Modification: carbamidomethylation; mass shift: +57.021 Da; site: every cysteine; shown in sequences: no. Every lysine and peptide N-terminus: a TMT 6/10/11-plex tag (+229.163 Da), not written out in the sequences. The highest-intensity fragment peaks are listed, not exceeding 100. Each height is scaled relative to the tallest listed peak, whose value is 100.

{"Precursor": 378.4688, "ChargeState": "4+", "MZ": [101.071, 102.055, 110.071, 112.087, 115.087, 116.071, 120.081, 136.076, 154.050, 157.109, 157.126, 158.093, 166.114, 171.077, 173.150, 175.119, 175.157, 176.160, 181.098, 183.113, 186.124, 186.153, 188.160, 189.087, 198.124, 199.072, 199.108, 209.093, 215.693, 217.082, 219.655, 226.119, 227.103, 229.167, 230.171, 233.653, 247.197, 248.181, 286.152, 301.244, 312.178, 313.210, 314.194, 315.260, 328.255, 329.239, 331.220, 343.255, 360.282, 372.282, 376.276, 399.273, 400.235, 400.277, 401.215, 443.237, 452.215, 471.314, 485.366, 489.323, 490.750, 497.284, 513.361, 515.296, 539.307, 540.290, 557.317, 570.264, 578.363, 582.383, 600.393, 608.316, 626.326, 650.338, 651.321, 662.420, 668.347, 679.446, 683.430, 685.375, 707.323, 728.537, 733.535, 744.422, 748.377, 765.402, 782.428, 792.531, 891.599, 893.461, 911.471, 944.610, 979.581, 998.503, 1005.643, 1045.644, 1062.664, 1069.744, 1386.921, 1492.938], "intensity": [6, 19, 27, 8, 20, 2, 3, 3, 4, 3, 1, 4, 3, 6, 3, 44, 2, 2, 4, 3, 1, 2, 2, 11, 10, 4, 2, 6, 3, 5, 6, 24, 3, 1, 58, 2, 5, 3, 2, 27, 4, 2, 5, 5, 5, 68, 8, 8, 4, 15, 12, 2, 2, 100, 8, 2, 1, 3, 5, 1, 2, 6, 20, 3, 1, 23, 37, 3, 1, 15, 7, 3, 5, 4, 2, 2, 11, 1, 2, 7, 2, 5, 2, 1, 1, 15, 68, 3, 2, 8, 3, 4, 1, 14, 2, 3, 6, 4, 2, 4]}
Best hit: VALSEPQPERR [near certain]
Chemical formula: C62[13C]4H112N19[15N]O20 | Calculated monoisotopic mass: 1509.8466 Da | Cleavages seen: 9 of 10 | Order taken from the database: P8-E9
Labelled peaks:
175.119 → y1
331.220 → y2
166.114 → y2++
557.317 → y4
685.375 → y5
782.428 → y6
911.471 → y7
998.503 → y8
329.239 → b1
400.277 → b2
513.361 → b3
600.393 → b4
157.109 → y1-H2O
158.093 → y1-NH3
313.210 → y2-H2O
314.194 → y2-NH3
443.237 → y3-NH3
539.307 → y4-H2O
540.290 → y4-NH3
668.347 → y5-NH3
765.402 → y6-NH3
893.461 → y7-H2O
490.750 → y8-H2O++
582.383 → b4-H2O
301.244 → a1
372.282 → a2
485.366 → a3
189.087 → internal SE-CO
198.124 → internal PQ-CO
199.072 → internal SE-H2O
199.108 → internal EP-CO
209.093 → internal EP-H2O
217.082 → internal SE
226.119 → internal PQ
227.103 → internal EP
286.152 → internal ER
452.215 → internal EPQP
608.316 → internal PQPER
101.071 → Q immonium
102.055 → E immonium
112.087 → R-NH3 immonium
230.171 → whole tag

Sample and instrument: This one is from Homo sapiens. Sample details: strain: iPSC line with NKX2-1 GFP and SFTPC tdTomato reporters; material: iPSC-derived alveolar epithelial type 2 cells; genotype: doxycycline-inducible KRAS G12D in AAVS1; extract: whole proteome; tmt mix: doxycycline vs vehicle. Protease: trypsin. Acquired on Q Exactive HF-X. Note that fragments of known charge are reported as if singly charged.